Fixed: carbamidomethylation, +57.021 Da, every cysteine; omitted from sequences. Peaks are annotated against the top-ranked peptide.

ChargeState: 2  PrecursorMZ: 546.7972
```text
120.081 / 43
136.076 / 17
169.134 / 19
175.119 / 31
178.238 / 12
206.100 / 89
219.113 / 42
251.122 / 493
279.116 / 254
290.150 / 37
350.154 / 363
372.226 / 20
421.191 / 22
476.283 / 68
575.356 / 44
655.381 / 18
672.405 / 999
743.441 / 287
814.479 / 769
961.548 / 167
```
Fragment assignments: y1 at 175.119, y4 at 476.283, y5 at 575.356, y6 at 672.405, y7 at 743.441, y7++ at 372.226, y8 at 814.479, y9 at 961.548, b2 at 279.116, b3 at 350.154, b4 at 421.191, y6-NH3 at 655.381, a2 at 251.122, internal FA at 219.113, internal FAA at 290.150, immonium F at 120.081
Assignment: MFAAPVSLTR - 99%
PTMs: none
Molecular formula: C49H81N13O13S
Calculated mass: 1091.5798 Da
Precursor error: +0.1 ppm
Cleavages seen: 7 of 9
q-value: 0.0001
Protein match: Acyl-CoA dehydrogenase family member 9, mitochondrial (LOC113505582, A0A7E5WTM1)
Position in protein: 124-133
Measured neutral mass: 1091.580 Da
Residues the ladder does not order: S7-T9

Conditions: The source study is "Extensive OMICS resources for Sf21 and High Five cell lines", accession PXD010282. Species listed for the study: Spodoptera frugiperda and Trichoplusia ni. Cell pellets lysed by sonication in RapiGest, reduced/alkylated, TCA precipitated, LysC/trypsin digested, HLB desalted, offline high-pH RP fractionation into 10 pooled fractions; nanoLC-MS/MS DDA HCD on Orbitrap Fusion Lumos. Experimental condition: strain: High Five; material: cells; extract: tryptic peptides, high pH reversed-phase prefractionated; method: MaxQuant Andromeda peak list, HCD FTMS. enzyme=trypsin. Where isotope peaks gave a fragment's charge, it was converted to its singly charged m/z.